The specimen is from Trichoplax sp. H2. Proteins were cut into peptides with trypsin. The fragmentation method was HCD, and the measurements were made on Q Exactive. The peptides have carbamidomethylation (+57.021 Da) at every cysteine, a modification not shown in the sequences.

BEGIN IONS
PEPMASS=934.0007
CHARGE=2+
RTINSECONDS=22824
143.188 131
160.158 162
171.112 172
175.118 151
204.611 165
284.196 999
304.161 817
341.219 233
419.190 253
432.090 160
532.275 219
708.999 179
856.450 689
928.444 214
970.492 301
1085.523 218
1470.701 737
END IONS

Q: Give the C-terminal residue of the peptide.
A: Arginine [R].

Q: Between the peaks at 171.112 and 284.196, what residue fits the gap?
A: The two peaks differ by 113.084; this matches leucine or isoleucine (L/I), residue mass 113.084.

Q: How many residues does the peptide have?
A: Peptide length = 18 residues.

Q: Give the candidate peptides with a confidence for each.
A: IGIIGGTGLDNPNILDER
Estimated confidence: 99%

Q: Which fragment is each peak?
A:
| m/z | ion |
|---|---|
| 175.12 | y1 |
| 304.16 | y2 |
| 419.19 | y3 |
| 532.28 | y4 |
| 856.45 | y7 |
| 970.49 | y8 |
| 1085.52 | y9 |
| 1470.70 | y14 |
| 171.11 | b2 |
| 284.20 | b3 |
| 341.22 | internal NIL |

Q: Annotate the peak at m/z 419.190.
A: The peak at m/z 419.190 belongs to y3, i.e. the last 3 residues (DER), charge 1+.